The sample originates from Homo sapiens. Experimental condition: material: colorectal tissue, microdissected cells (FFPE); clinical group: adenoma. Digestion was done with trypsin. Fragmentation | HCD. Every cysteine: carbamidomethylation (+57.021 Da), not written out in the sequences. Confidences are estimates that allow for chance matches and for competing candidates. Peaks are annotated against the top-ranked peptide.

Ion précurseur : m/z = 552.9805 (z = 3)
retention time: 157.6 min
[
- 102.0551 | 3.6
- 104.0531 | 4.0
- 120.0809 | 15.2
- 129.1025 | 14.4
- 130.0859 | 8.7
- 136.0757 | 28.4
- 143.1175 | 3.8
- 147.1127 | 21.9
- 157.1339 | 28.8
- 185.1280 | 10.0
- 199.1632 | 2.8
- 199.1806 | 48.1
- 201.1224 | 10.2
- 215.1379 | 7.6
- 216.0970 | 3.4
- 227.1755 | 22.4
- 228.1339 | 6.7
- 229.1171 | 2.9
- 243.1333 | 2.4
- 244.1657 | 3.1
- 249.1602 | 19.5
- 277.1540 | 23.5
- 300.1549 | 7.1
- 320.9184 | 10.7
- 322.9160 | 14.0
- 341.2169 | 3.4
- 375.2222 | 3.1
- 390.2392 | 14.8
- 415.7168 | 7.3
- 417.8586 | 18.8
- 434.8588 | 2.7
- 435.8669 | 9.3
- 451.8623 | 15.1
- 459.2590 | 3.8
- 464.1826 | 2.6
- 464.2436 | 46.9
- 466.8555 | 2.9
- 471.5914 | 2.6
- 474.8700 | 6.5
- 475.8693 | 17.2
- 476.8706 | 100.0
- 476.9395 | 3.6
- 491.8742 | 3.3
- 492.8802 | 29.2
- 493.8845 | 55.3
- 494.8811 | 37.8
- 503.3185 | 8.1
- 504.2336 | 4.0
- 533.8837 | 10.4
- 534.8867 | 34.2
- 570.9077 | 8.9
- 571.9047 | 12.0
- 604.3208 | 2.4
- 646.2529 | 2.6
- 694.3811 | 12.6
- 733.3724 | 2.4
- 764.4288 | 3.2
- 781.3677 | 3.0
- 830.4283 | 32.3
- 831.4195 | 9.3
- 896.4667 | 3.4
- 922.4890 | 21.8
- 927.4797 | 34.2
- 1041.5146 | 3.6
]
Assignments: 147.1127 is y_1 | 375.2222 is y_3 | 733.3724 is y_6 | 830.4283 is y_7 | 415.7168 is y_7^2 | 927.4797 is y_8 | 464.2436 is y_8^2 | 1041.5146 is y_9 | 227.1755 is b_2 | 390.2392 is b_3 | 503.3185 is b_4 | 129.1025 is y_1-H2O | 130.0859 is y_1-NH3 | 199.1806 is a_2 | 341.2169 is int ILN | 102.0551 is immonium E | 136.0757 is immonium Y
Best match: LLYILNPPETQVEK
Reliability: 0.99
Other contenders: none
Modifications: none
Elemental formula: C77H125N17O23
Theoretical neutral mass: 1655.9134 Da